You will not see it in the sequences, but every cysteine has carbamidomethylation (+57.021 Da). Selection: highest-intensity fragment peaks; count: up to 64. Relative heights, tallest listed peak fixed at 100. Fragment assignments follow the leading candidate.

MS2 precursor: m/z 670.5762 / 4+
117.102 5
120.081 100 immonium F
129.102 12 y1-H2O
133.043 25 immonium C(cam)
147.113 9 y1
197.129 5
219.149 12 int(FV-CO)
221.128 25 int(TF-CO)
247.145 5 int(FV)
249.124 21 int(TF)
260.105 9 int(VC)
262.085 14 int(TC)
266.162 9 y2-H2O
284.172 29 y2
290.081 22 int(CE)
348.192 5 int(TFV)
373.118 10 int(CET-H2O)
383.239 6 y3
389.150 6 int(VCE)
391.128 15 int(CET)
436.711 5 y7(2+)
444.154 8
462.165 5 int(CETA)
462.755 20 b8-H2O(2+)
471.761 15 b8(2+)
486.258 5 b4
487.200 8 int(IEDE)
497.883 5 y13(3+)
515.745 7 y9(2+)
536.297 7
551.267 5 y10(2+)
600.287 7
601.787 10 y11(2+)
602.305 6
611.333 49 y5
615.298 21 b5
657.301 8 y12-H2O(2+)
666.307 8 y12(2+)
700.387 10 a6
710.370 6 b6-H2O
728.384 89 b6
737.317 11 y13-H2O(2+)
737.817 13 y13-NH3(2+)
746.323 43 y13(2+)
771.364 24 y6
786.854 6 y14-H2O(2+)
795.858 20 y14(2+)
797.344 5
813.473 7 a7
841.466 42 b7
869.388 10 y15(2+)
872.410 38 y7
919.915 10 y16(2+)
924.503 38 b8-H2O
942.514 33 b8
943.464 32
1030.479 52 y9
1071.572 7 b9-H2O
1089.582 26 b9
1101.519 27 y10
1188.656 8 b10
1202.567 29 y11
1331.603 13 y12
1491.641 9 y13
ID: KIEDELITFVCETASATCPMVHK (confident, 99%)
Theoretical neutral mass: 2678.2754 Da
Precursor error: +0.1 ppm
Matched intensity: 94%
Cleavages seen: 17 of 22
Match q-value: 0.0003

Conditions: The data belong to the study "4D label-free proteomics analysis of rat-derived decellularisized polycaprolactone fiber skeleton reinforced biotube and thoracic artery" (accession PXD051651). The sample material stems from Rattus norvegicus. Experimental condition: material: decellularized polycaprolactone fiber reinforced biotube. The peptides result from digestion with trypsin. MS instrument: Orbitrap Fusion | fragmentation: HCD.